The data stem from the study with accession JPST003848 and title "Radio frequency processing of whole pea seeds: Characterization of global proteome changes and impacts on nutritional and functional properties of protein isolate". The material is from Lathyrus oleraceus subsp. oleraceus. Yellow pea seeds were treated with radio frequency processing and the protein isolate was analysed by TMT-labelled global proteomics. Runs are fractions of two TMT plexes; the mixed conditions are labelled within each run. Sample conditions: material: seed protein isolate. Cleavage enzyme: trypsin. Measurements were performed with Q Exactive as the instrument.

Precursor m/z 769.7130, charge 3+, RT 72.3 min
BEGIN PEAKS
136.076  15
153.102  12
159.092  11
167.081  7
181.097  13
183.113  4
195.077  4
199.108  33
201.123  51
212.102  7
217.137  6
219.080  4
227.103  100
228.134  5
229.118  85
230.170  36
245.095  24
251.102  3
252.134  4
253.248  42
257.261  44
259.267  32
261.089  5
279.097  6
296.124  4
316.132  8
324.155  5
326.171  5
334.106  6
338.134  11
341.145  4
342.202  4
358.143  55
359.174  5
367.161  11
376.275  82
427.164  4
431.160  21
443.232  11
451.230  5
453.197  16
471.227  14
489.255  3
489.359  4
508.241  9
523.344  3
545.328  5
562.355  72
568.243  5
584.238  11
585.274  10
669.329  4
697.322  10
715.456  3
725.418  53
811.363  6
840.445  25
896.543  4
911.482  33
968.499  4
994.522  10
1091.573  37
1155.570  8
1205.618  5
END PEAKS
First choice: VEIPEPEMINPM[Oxidation]ADYWK[TMT6plex], likely, 75%; else VEIPEPEMINP[Oxidation]MADYWK[TMT6plex], long shot, 15%; else VEIPEPEM[Oxidation]INPMADYWK[TMT6plex], long shot, 5%
The doubt is over which residue is modified.
Species: Pisum sativum | Neutral mass: 2306.117 Da
Peak annotations (top candidate): 229.12 = b2, 376.28 = y1, 562.36 = y2, 358.14 = internal PEM, 725.42 = y3, 201.12 = a2, 1091.57 = y7-CH4SO, 230.17 = cleaved tag, 911.48 = y5, 840.45 = y4, 431.16 = internal PM[Oxidation]AD, 453.20 = internal PEPE, 136.08 = Imm-Y, 471.23 = internal PEMI, 159.09 = Imm-W, 584.24 = internal PEPEM, 697.32 = internal PEPEMI, 994.52 = y6-CH4SO, 1155.57 = y7, 316.13 = internal PM[Oxidation]A, 334.11 = internal M[Oxidation]AD, 545.33 = y2-NH3, 324.16 = internal PEP, 359.17 = internal MIN, 1205.62 = y8-CH4SO, 342.20 = b3